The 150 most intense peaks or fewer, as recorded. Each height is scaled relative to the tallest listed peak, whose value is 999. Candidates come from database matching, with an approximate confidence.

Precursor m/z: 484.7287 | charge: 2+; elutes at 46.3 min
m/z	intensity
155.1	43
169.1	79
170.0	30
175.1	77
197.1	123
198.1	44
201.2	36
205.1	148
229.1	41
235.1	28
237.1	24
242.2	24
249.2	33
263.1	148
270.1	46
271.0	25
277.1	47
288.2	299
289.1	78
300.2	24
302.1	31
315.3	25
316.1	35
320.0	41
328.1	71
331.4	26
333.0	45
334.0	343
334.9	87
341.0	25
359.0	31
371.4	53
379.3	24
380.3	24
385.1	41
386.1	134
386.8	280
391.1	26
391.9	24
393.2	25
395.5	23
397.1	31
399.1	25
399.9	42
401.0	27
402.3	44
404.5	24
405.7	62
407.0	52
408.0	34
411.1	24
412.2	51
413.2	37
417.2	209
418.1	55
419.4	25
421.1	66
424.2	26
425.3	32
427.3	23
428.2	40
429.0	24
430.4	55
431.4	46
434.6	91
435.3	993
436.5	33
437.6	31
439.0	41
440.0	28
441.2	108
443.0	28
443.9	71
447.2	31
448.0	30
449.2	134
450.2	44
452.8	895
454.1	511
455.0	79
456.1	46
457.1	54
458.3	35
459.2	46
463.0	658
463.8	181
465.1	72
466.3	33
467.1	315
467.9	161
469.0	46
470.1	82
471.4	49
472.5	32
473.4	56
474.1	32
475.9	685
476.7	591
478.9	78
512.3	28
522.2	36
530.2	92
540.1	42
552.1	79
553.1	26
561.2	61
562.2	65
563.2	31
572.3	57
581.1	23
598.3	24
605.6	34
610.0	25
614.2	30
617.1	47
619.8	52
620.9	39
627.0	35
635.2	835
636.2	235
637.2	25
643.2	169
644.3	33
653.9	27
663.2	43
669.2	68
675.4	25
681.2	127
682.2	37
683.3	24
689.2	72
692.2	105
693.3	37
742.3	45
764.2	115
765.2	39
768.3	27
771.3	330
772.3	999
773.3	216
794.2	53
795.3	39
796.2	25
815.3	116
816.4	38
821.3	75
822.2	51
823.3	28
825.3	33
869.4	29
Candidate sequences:
1. M[+15.9949]GEFAELR (firm, 99%)
Monoisotopic mass: 967.4433 Da; Share of listed intensity explained: 22%; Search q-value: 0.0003; Protein: DNA mismatch repair protein MutS (mutS, Q9S6P8); Measured neutral mass: 967.443 Da
Annotated peaks:
- y1, 175.1
- b2, 205.1
- y2, 288.2
- b3, 334.0
- y3, 417.2
- y3 isotope, 418.1
- p-H2O++, 475.9
- b5, 552.1
- b5 isotope, 553.1
- y5, 635.2
- y5 isotope, 636.2
- b6-H2O, 663.2
- b6, 681.2
- b6 isotope, 682.2
- y6, 764.2
- y6 isotope, 765.2
- b7, 794.2

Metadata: Species: Escherichia coli. Conditions of this sample: method: C18 nanoLC, Orbitrap Fusion Lumos, positive mode, DDA CID. The proteins had been digested by trypsin. Ions fragmented via CID. Expect fragment mass errors of up to 0.5 m/z.